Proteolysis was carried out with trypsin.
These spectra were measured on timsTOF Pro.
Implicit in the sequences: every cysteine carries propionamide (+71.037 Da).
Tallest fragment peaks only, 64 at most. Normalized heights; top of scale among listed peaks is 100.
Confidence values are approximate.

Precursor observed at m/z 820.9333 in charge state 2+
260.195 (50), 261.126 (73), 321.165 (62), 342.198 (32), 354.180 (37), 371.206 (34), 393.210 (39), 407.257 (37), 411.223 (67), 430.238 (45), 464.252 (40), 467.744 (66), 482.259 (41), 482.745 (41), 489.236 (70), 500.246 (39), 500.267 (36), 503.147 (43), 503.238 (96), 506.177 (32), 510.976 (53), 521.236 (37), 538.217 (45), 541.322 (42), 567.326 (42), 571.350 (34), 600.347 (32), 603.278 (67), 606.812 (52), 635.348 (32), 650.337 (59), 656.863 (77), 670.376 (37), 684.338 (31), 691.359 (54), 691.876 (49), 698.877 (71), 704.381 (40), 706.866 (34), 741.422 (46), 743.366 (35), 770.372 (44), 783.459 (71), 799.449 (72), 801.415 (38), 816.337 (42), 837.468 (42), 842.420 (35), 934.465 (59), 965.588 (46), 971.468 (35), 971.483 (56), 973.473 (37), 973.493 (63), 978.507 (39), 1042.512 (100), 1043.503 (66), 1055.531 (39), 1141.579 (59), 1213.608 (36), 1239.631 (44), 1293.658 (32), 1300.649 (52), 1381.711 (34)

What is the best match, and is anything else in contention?
EVLSAVADDSLAVSHK - confident

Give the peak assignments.
342.198  b3
354.180  y3-17
371.206  y3
411.223  b4-18
482.259  b5-18
500.267  b5
606.812  y12^2
650.337  y13^2
670.376  b7
706.866  y14^2
741.422  y7
971.483  y9
1042.512  y10
1141.579  y11

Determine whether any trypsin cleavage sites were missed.
There are none.